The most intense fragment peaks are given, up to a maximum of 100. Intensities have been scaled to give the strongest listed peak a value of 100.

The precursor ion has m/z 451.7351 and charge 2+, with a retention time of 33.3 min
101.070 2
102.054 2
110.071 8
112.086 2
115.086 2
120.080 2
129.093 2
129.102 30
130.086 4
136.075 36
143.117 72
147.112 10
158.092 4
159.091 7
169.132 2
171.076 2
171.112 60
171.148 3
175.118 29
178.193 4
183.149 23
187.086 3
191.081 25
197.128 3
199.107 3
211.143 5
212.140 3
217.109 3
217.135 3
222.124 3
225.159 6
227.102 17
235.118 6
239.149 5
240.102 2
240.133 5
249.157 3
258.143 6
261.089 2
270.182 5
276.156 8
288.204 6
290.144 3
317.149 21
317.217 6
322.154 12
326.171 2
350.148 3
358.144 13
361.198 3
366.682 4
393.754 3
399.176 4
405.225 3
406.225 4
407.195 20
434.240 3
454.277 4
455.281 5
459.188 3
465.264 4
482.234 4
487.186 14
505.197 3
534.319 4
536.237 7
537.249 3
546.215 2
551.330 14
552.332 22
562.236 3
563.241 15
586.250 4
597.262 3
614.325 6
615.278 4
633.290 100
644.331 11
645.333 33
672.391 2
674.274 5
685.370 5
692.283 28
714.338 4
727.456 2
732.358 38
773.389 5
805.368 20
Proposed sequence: AVVPEMEK
How sure: high
Modifications: none; Formula: C39H67N9O13S; Backbone bonds with an ion: 6 of 7; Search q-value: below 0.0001; Observed mass: 901.456 Da; Residues whose order the peaks leave open: A1-V2
Fragment matches: 147.112 -> y1 | 276.156 -> y2 | 407.195 -> y3 | 536.237 -> y4 | 633.290 -> y5 | 317.149 -> y5(2+) | 732.358 -> y6 | 366.682 -> y6(2+) | 171.112 -> b2 | 270.182 -> b3 | 129.102 -> y1-H2O | 130.086 -> y1-NH3 | 258.143 -> y2-H2O | 615.278 -> y5-H2O | 143.117 -> a2 | 326.171 -> internal-VPE | 358.144 -> internal-PEM | 487.186 -> internal-PEME | 102.054 -> imm. E

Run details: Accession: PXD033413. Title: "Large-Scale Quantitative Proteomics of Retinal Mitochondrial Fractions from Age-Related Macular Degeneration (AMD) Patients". The sample was taken from Homo sapiens. Experimental condition: material: retinal pigment epithelium, organelle-enriched fraction; clinical group: no AMD (Minnesota Grading System stage 1). The peptides come from proteins digested with trypsin. These spectra were measured on Orbitrap Fusion Lumos.